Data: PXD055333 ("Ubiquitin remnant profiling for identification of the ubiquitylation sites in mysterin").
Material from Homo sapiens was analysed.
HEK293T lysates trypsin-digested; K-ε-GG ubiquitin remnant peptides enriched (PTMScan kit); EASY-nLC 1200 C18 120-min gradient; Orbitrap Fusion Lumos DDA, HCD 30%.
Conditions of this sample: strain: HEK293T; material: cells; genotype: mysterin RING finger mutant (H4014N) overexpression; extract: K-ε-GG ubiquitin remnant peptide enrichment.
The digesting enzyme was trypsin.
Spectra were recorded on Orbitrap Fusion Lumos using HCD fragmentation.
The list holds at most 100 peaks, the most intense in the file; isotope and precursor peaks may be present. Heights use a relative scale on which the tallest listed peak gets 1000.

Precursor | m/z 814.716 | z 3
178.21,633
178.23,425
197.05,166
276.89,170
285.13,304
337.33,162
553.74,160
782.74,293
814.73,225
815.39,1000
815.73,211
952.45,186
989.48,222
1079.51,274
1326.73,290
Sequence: FHM[Oxidation]DSETHDPIDLQTK[GG]ELR
P(correct): 0.60
Precursor neutral mass: 2441.126 Da
Peak annotations:
b2+ 285.13
y17++ 1079.51
y10+ 1326.73